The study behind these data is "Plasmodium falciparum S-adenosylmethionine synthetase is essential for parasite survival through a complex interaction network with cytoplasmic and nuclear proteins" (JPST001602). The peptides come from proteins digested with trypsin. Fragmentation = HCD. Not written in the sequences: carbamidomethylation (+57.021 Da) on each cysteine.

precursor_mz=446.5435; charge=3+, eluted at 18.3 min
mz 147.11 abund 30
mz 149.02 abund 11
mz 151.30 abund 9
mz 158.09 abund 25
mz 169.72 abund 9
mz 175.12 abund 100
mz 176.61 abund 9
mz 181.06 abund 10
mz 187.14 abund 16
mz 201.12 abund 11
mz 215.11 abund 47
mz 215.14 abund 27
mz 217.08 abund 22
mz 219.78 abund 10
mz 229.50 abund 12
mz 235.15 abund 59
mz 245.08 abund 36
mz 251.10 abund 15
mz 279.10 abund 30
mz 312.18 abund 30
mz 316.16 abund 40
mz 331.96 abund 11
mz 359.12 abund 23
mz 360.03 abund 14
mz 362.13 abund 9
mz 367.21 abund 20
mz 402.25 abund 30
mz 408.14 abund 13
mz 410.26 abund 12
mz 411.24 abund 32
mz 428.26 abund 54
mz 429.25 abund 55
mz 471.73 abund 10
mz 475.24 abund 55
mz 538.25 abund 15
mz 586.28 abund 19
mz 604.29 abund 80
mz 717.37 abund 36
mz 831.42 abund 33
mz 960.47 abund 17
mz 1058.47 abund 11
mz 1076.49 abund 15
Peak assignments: y(1) 175.12, y(2) 312.18, y(3) 475.24, y(4) 604.29, y(5) 717.37, y(6) 831.42, y(7) 960.47, y(8)^2+ 538.25, y(1)-NH3 158.09, y(4)-H2O 586.28, y(7)-H2O^2+ 471.73, y(8)-NH3 1058.47, a(2) 235.15, int(DE-CO) 217.08, int(DE) 245.08, int(YD-CO) 251.10, int(YD) 279.10, int(DEN) 359.12, int(YDE) 408.14
Peptide candidates:
1) VYDENIEYHR [0.99]
Elemental formula: C59H84N16O20
Calculated mass: 1336.6048 Da
Mass error: +2.9 ppm
Matched intensity: 56%
Bonds covered: 8 of 9
Observed mass: 1336.609 Da